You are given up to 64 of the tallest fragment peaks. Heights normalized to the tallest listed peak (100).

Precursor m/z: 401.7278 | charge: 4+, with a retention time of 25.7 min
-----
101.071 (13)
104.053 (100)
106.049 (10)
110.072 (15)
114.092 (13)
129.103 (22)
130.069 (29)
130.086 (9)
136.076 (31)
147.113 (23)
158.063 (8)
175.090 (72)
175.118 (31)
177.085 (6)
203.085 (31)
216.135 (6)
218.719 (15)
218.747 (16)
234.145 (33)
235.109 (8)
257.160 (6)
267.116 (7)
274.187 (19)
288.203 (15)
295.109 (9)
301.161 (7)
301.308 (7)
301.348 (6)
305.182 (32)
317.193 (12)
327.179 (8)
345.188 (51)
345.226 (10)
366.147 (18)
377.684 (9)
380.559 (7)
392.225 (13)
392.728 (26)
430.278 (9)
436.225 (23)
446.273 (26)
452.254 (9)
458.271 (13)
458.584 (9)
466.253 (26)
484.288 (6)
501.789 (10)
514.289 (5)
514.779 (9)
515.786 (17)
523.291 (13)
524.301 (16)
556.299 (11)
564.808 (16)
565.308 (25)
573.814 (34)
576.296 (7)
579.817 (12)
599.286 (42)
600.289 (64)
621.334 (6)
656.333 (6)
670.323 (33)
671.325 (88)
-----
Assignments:
y1 +R	175.118
y2 +V	274.187
y3 +A	345.226
y4 +T	446.273
y9++	523.291
y10++ +T	573.814
b3 +RST	345.188
b4 +I	458.271
b8++	466.253
b9++ +V	515.786
b10++ +Q	579.817
y2-NH3	257.160
y9-H2O++	514.289
y9-NH3++	514.779
y10-H2O++	564.808
y10-NH3++	565.308
b3-H2O	327.179
b7-H2O++	392.728
b11-H2O++	621.334
a3	317.193
a4	430.278
Imm-Q	101.071
Candidate sequences:
1. RSTITSREVQTAVR - 0.99
Formula: C65H118N24O23
Error: +1.2 ppm
Measured neutral mass: 1602.882 Da

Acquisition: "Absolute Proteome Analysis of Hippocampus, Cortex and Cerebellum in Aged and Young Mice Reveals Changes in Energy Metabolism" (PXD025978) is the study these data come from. The sample was sourced from Mus musculus. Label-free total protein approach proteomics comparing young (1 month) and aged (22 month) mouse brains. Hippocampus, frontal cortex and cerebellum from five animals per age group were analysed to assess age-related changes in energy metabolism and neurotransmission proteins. Experimental condition: strain: C57BL/10J; extract: SDS lysate, MED FASP LysC and trypsin digest. The enzyme used for digestion was trypsin. Tandem mass spectra were obtained on Q Exactive HF by means of HCD fragmentation.